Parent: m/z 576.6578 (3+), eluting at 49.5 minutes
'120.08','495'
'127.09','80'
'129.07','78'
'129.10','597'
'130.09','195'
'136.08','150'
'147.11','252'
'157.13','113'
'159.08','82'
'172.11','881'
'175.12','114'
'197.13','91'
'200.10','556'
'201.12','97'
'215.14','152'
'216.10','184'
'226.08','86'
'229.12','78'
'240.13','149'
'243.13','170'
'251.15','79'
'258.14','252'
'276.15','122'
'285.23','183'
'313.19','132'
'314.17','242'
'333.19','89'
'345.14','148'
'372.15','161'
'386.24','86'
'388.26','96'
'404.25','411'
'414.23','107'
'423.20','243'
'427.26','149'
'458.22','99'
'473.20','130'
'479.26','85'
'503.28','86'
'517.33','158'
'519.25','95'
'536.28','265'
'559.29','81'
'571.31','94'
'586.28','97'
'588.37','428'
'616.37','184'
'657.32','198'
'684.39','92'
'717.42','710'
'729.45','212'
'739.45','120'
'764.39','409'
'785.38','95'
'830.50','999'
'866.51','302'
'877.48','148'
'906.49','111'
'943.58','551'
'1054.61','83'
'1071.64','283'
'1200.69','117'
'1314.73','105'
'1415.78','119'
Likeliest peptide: [Carbamidomethyl]-AALTNEQIIEAIKEK (prob. 90%)
Mods: carbamidomethylation on the N-terminus
Molecular formula: C75H130N20O26
Calculated mass: 1726.9465 Da
Precursor mass error: +2.9 ppm
Bond coverage: 14 of 14
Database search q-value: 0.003
Residues whose order the peaks leave open: none
Labelled peaks: 129.07 [b1], 129.10 [y1-H2O], 130.09 [y1-NH3], 147.11 [y1], 172.11 [a2], 197.13 [internal-LT-H2O], 200.10 [b2], 215.14 [internal-LT], 216.10 [internal-TN], 243.13 [internal-IE], 258.14 [y2-H2O], 276.15 [y2], 313.19 [b3], 314.17 [internal-IEA], 345.14 [internal-TNE], 372.15 [internal-NEQ], 386.24 [y3-H2O], 404.25 [y3], 414.23 [b4], 427.26 [internal-IIEA], 458.22 [internal-LTNE], 473.20 [internal-TNEQ], 517.33 [y4], 588.37 [y5], 657.32 [b6], 717.42 [y6], 785.38 [b7], 830.50 [y7], 943.58 [y8], 1054.61 [y9-NH3], 1071.64 [y9], 1200.69 [y10], 1314.73 [y11], 1415.78 [y12]

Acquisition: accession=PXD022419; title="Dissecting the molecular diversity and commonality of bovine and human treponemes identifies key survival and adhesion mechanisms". Recorded for this sample: organism: Treponema phagedenis; material: cell pellet. Proteins were cut into peptides with trypsin. Note that the instrument was Q Exactive.